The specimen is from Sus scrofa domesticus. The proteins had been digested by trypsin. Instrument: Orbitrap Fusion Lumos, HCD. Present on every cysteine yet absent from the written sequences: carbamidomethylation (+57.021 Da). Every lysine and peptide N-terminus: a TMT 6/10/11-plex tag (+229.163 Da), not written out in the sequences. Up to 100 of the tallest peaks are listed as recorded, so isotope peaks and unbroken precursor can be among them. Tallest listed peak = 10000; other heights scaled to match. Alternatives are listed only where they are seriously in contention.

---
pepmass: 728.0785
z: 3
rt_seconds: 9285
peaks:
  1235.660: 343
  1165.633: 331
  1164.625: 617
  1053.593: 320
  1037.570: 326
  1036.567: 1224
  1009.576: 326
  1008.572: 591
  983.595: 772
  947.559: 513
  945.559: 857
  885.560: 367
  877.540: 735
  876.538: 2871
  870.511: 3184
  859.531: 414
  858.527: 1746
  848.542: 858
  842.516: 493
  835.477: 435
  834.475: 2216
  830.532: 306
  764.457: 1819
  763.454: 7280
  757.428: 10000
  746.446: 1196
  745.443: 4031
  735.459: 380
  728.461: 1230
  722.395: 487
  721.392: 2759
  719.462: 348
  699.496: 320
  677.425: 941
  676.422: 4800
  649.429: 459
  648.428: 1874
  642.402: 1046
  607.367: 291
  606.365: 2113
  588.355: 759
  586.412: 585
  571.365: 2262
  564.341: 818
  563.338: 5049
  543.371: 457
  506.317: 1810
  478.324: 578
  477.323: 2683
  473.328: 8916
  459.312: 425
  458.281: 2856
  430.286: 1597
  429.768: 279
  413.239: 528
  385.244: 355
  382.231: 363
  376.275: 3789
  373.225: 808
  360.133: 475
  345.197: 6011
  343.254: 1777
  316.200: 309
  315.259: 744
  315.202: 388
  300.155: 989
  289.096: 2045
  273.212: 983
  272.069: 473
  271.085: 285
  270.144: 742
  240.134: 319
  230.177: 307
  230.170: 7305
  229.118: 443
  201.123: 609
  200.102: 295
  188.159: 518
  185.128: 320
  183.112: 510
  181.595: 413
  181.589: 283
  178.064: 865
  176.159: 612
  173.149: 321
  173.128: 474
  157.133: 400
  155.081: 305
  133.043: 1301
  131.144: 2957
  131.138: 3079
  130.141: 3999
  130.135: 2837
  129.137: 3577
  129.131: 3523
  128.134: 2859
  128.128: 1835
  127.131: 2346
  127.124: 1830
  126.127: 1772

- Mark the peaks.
  376.275  y1 +K
477.323  y2 +T
606.365  y3 +E
721.392  y4 +D
834.475  y5 +L
947.559  y6 +I
343.254  b1 +L
506.317  b2 +Y
563.338  b3 +G
676.422  b4 +I
763.454  b5 +S
876.538  b6 +L
1036.567  b7 +C
1164.625  b8 +Q
1235.660  b9 +A
459.312  y2-H2O
588.355  y3-H2O
745.443  b5-H2O
858.527  b6-H2O
315.259  a1
648.428  a4
735.459  a5
848.542  a6
1008.572  a7
360.133  int. CQA
413.239  int. AILD
133.043  imm(C(cam))
230.170  whole tag
126.127  reporter ion
127.124  reporter ion
127.131  reporter ion
128.128  reporter ion
128.134  reporter ion
129.131  reporter ion
129.137  reporter ion
130.135  reporter ion
130.141  reporter ion
131.138  reporter ion
131.144  reporter ion
478.324  y2 M+1
564.341  b3 M+1
607.367  y3 M+1
649.429  a4 M+1
677.425  b4 M+1
722.395  y4 M+1
746.446  b5-H2O M+1
764.457  b5 M+1
835.477  y5 M+1
859.531  b6-H2O M+1
877.540  b6 M+1
1009.576  a7 M+1
1037.570  b7 M+1
1165.633  b8 M+1

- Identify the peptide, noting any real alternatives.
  {"LYGISLCQAILDETK": 0.99}
Looks chimeric with: DILADLIPK/2 at m/z 728.46, with b2 458.281, y2 473.328, b3 571.365, y3 586.412, b4 642.402, y4 699.496, b5 757.428, b6 870.511, y6 885.560, b7 983.595